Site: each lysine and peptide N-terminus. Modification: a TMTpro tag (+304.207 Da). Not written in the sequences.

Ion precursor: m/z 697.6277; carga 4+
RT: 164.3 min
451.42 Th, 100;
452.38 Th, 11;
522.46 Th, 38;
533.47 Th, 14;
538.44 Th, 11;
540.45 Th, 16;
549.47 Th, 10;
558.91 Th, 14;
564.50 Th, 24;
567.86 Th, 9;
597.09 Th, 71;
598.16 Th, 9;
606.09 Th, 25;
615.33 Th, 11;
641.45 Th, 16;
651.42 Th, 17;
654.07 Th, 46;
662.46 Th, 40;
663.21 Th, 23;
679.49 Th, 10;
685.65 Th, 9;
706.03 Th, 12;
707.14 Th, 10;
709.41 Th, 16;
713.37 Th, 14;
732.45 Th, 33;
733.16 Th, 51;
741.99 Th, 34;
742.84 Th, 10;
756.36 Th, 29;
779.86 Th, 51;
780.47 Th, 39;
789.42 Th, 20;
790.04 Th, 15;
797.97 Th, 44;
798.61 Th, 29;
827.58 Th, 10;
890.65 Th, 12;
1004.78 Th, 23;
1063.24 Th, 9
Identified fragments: {"451.42": "y1", "452.38": "y1 13C", "522.46": "y2", "533.47": "y7(2+)", "538.44": "a2", "549.47": "b7(2+) or b2-NH3", "651.42": "y3", "654.07": "y9(2+)", "706.03": "b10(2+)", "733.16": "y11(2+)", "780.47": "y4", "797.97": "b12(2+)", "890.65": "b14(2+)", "1004.78": "b16(2+)"}
Proposed peptide: NFDSLESLISAIQGDIEEAK
Posterior probability: 0.90
Not ruled out: none
Chemical formula: C110[13C]14H201N25[15N]4O42; Monoisotopic mass: 2786.4835 Da; Mass error: -0.6 ppm; Share of listed intensity explained: 43%; Bonds covered: 10 of 19; Protein match: Riboflavin kinase (RFK, Q969G6); Precursor neutral mass: 2786.482 Da; Residues the ladder does not order: N1-I9, D15-I16

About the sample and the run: Species of origin: Homo sapiens. Experimental condition: strain: HEK293T; material: cultured cells; extract: AHA-labelled newly synthesized proteins, streptavidin enrichment. The proteins were cleaved with trypsin. Acquired on Orbitrap Fusion Lumos with CID. Fragment tolerance: 0.5 m/z.